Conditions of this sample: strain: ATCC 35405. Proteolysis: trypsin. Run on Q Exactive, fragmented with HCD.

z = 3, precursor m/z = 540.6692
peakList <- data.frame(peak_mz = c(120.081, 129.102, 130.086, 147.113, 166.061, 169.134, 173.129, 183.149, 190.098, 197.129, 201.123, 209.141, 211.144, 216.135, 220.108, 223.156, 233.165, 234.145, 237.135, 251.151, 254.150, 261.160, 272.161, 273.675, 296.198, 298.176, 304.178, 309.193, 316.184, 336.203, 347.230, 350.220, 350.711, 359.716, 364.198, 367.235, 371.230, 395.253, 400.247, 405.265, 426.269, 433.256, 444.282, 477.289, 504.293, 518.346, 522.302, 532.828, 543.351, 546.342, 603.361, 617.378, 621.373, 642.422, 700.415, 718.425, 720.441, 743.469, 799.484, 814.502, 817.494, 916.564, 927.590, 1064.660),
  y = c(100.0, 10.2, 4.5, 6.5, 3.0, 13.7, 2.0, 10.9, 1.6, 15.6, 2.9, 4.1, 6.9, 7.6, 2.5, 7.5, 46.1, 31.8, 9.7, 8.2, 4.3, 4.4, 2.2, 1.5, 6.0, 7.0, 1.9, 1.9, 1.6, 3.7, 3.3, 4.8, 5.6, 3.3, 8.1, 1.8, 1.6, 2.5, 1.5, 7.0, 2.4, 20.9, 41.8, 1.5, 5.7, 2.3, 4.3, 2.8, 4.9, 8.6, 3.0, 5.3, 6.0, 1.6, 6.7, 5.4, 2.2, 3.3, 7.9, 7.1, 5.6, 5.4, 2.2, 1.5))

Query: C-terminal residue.
Lysine, i.e. K.

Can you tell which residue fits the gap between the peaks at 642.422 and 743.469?
The peaks are 101.047 apart, matching threonine (T) with residue mass 101.048.

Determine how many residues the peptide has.
Number of residues: 15.

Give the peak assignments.
147.113: y1 +K
234.145: y2 +S
347.230: y3 +I
444.282: y4 +P
543.351: y5 +V
642.422: y6 +V
743.469: y7 +T
814.502: y8 +A
927.590: y9 +I
532.828: y10^2 +H
261.160: b2 +FL
129.102: y1-H2O
130.086: y1-NH3
216.135: y2-H2O
426.269: y4-H2O
233.165: a2
169.134: int(PV-CO)
173.129: int(TV-CO)
183.149: int(LP-CO)
197.129: int(PV)
201.123: int(TV)
209.141: int(VH-CO)
211.144: int(LP)
223.156: int(HI-CO)
237.135: int(VH)
251.151: int(HI)
254.150: int(ATV-H2O)
272.161: int(ATV)
296.198: int(PVV)
298.176: int(PIS)
336.203: int(VVH)
350.220: int(VHI)
371.230: int(ATVV)
433.256: int(PVVH)
546.342: int(PVVHI)
617.378: int(PVVHIA)
120.081: imm. F

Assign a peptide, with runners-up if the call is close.
FLPVVHIATVVPISK - confident

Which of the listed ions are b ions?
b2.

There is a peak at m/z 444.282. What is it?
The annotation at m/z 444.282 is y4, which stands for the last 4 residues (PISK), charge 1+.

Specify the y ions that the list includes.
y1, y2, y3, y4, y5, y6, y7, y8, y9 and y10.